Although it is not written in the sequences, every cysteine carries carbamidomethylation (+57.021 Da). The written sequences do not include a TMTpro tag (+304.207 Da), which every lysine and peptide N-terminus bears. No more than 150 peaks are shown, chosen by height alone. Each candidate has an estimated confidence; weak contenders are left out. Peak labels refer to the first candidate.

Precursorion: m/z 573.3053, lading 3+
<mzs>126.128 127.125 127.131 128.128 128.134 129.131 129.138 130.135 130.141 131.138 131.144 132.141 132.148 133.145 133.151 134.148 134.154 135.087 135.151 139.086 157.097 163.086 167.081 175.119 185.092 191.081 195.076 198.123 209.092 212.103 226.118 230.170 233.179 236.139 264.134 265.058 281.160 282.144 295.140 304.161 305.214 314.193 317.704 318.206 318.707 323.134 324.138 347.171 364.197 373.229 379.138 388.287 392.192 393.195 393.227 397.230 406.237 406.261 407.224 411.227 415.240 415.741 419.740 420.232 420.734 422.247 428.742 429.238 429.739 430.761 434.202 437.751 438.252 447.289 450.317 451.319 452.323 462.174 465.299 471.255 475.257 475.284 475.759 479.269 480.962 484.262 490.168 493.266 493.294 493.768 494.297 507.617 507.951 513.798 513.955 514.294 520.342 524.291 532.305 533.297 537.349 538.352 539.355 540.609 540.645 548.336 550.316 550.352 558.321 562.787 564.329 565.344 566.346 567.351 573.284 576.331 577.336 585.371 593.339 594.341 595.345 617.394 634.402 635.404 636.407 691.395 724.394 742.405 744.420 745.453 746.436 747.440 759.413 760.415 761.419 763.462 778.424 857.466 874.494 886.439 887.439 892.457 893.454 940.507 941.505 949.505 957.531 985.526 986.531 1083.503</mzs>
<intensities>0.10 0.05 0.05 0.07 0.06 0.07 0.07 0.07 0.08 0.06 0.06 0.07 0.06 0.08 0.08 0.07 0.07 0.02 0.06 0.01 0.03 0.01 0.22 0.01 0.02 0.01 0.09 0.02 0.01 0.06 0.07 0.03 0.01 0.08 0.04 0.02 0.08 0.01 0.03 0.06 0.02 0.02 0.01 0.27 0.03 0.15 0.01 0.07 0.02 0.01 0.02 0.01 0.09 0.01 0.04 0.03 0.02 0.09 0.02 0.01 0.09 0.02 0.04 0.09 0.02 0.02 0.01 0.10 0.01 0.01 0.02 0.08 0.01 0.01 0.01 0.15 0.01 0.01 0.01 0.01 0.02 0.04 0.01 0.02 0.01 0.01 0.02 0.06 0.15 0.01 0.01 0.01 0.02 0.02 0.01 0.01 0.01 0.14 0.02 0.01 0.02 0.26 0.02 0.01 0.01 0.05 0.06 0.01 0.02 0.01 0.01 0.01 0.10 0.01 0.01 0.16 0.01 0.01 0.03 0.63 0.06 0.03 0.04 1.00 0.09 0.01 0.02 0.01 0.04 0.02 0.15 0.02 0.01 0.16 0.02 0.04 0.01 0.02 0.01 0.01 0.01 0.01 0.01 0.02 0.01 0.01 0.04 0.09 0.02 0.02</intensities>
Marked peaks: 451.32 = y1 +K | 538.35 = y2 +S | 635.40 = y3 +P | 318.21 = y3^2+ | 763.46 = y4 +Q | 430.76 = y5^2+ +P | 562.79 = y7^2+ +PS(+79.97) | 406.26 = b1 +T | 493.29 = b2 +S | 594.34 = b3 +T | 691.40 = b4 +P | 1083.50 = b7 +S(+79.97)PQ | 520.34 = y2-18 | 617.39 = y3-18 | 745.45 = y4-18 | 746.44 = y4-17 | 373.23 = y4-18^2+ | 422.25 = y5-17^2+ | 513.80 = y7-98^2+ | 475.28 = b2-18 | 576.33 = b3-18 | 760.42 = b5-98 | 857.47 = b6-98 | 985.53 = b7-98 | 465.30 = a2 | 566.35 = a3 | 540.65 = prec-98^3+ | 157.10 = int PS-28 | 167.08 = int PS-18 | 185.09 = int PS | 198.12 = int PQ-28 | 226.12 = int PQ | 265.06 = int PS(+79.97) | 490.17 = int PS(+79.97)PQ | 305.21 = tag ion | 126.13 = reporter ion | 127.13 = reporter ion | 127.13 = reporter ion | 128.13 = reporter ion | 128.13 = reporter ion | 129.13 = reporter ion | 129.14 = reporter ion | 130.14 = reporter ion | 130.14 = reporter ion | 131.14 = reporter ion | 131.14 = reporter ion | 132.14 = reporter ion | 132.15 = reporter ion | 133.15 = reporter ion | 133.15 = reporter ion | 134.15 = reporter ion | 134.15 = reporter ion | 135.15 = reporter ion | 318.71 = y3^2+ iso1 | 452.32 = y1 iso1 | 494.30 = b2 iso1 | 539.36 = y2 iso1 | 567.35 = a3 iso1 | 577.34 = b3-18 iso1 | 595.35 = b3 iso1 | 636.41 = y3 iso1 | 747.44 = y4-17 iso1 | 761.42 = b5-98 iso1 | 986.53 = b7-98 iso1
Top hit: TSTPS(+79.97)PQPSK (almost certain)
Elemental formula: C59[13C]14H123N14[15N]4O26P | Theoretical neutral mass: 1716.8945 Da | Error: -0.2 ppm | Share of listed intensity explained: 69% | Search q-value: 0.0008 | Source protein: Structural maintenance of chromosomes protein 5 (SMC5, Q8IY18) | Residues: 8-17 | Neutral mass: 1716.894 Da | Stretches of unproven order: none

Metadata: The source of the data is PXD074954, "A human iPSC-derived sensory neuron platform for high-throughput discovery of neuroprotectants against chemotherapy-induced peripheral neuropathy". The sample was prepared from Homo sapiens. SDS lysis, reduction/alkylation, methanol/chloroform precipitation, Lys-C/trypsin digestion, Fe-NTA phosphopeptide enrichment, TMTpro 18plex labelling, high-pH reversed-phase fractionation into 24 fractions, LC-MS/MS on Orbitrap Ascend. Sample conditions: run type: fraction series; extract: Fe-NTA phosphopeptide enrichment; fraction: 18. Proteins were subjected to digestion with trypsin. The measurements used Orbitrap Ascend as the mass spectrometer and HCD for fragmentation.